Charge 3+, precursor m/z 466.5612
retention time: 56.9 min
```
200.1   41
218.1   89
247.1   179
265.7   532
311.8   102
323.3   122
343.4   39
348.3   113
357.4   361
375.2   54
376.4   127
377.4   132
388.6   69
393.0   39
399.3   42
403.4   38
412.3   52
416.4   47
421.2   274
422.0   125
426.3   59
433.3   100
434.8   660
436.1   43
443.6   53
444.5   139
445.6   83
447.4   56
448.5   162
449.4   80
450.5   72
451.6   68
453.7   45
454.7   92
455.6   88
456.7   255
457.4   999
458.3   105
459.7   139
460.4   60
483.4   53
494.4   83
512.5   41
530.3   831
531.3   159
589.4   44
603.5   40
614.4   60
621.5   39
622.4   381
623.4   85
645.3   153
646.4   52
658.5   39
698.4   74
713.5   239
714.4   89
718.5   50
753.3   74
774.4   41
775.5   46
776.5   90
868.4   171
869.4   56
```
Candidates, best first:
1) (tmt)-TYQMDPGNSR [high]
Modified residues: a TMT 6/10/11-plex tag on the N-terminus; Error: +0.7 ppm; Share of listed intensity explained: 43%; Cleavages seen: 6 of 9; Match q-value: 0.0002; Taxon: Synechococcus elongatus; Residues the ladder does not order: T1-Y2, N8-R10
Peak annotations:
```
200.1   41 "?"
218.1   89 "?"
247.1   179 "?"
265.7   532 "y5++"
311.8   102 "?"
323.3   122 "y6++"
343.4   39 "?"
348.3   113 "?"
357.4   361 "?"
375.2   54 "?"
376.4   127 "y3"
377.4   132 "b4++"
388.6   69 "?"
393.0   39 "?"
399.3   42 "?"
403.4   38 "?"
412.3   52 "?"
416.4   47 "?"
421.2   274 "?"
422.0   125 "?"
426.3   59 "?"
433.3   100 "y4"
434.8   660 "b5++"
436.1   43 "?"
443.6   53 "?"
444.5   139 "?"
445.6   83 "?"
447.4   56 "?"
448.5   162 "?"
449.4   80 "?"
450.5   72 "?"
451.6   68 "?"
453.7   45 "?"
454.7   92 "?"
455.6   88 "?"
456.7   255 "?"
457.4   999 "?"
458.3   105 "?"
459.7   139 "?"
460.4   60 "?"
483.4   53 "b6++"
494.4   83 "b2"
512.5   41 "?"
530.3   831 "y5"
531.3   159 "y5 isotope"
589.4   44 "?"
603.5   40 "?"
614.4   60 "?"
621.5   39 "?"
622.4   381 "b3"
623.4   85 "b3 isotope"
645.3   153 "y6"
646.4   52 "y6 isotope"
658.5   39 "?"
698.4   74 "?"
713.5   239 "?"
714.4   89 "?"
718.5   50 "?"
753.3   74 "b4"
774.4   41 "?"
775.5   46 "?"
776.5   90 "y7"
868.4   171 "b5"
869.4   56 "b5 isotope"
```

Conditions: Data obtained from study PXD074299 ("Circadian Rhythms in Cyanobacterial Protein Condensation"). The sample under study is from Synechococcus elongatus PCC 7942 = FACHB-805. The study asks how the circadian clock controls glycogen metabolism in the cyanobacterium Synechococcus elongatus PCC 7942, focusing on rhythmic condensation of glycogen synthase GlgA. Cells collected at dawn and dusk were separated into insoluble pellet and soluble supernatant fractions, and their proteomes were compared by TMT-labelled quantitative proteomics. Sample conditions: strain: PCC 7942; time: dawn; extract: soluble supernatant fraction. For digestion, trypsin was used. Acquired on Orbitrap Fusion Lumos with CID. Low-resolution MS/MS; allow 0.5 m/z on fragment masses.